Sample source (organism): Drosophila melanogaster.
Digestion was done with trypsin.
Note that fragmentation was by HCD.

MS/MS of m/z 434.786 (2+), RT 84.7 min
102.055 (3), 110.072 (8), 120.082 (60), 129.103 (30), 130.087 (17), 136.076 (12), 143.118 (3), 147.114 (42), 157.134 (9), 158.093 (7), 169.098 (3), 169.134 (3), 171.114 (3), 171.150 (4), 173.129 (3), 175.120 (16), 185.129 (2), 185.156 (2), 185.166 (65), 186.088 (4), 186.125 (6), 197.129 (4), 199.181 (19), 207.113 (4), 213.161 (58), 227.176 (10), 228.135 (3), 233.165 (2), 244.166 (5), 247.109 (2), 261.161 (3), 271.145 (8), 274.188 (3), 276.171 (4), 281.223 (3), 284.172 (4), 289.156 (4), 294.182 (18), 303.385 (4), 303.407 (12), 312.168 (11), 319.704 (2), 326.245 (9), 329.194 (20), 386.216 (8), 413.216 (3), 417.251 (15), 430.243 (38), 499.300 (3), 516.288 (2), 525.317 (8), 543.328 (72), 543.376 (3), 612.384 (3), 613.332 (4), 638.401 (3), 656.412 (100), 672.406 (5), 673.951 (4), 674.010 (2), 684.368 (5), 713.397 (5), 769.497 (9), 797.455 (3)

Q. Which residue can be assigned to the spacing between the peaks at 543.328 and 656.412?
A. The residue matching the gap of 113.084 is leucine or isoleucine (L/I), residue mass 113.084.

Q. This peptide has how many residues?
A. 8 amino acid residues.

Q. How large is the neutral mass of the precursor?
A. M = (m/z − 1.00728) × 2 = 867.557 Da.

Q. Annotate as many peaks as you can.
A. 175.120 y1; 329.194 y3; 430.243 y4; 543.328 y5; 656.412 y6; 769.497 y7; 213.161 b2; 326.245 b3; 158.093 y1-17; 312.168 y3-17; 413.216 y4-17; 207.113 y4-17^2+; 525.317 y5-18; 638.401 y6-18; 319.704 y6-18^2+; 185.166 a2; 199.181 int. LI-28; 227.176 int. LI

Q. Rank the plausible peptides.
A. VLILTPGR
How sure: almost certain, 99%
Lower-ranked matches: none found

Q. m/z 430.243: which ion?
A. Peak m/z 430.243 -> y4: the last 4 residues (TPGR), charge 1+.

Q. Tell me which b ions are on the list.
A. b2 and b3.

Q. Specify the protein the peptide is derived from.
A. DEAD box protein 21E2 (Dbp21E2, Q9VPT3), residues 187 to 194.